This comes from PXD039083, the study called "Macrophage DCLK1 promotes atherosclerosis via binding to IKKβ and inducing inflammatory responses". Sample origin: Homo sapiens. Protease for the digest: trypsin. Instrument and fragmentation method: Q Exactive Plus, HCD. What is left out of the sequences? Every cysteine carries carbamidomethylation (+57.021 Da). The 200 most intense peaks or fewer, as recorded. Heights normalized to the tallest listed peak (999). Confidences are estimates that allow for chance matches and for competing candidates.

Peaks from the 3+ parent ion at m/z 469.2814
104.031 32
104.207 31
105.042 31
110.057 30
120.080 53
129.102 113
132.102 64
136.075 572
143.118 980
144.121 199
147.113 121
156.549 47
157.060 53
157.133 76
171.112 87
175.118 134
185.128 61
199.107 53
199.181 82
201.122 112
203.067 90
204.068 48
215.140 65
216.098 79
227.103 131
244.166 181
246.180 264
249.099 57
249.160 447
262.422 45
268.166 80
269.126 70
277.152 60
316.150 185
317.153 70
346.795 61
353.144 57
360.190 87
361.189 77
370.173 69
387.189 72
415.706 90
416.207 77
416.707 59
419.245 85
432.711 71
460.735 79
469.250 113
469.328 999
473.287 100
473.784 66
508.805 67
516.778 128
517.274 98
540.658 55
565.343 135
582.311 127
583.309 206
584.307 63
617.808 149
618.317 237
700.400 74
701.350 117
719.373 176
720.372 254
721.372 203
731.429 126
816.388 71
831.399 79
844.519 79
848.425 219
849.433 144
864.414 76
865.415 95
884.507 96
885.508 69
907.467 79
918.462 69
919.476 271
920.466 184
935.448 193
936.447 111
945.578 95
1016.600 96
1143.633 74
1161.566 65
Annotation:
y1 147.113
y2 246.180
y6 731.429
y7 844.519
y8 945.578
y8++ 473.287
y9 1016.600
y9++ 508.805
y10++ 565.343
b2 277.152
y1-H2O 129.102
b10-NH3 1143.633
a2 249.160
immonium Y 136.075
y8++ iso1 473.784
Best match: YILATLLKEDVK - confident
Elemental formula: C66H112N14O19
Monoisotopic mass: 1404.8228 Da
Precursor mass error: -0.3 ppm
Share of listed intensity explained: 21%
Order not shown by the fragments: Y1-I2, L7-D10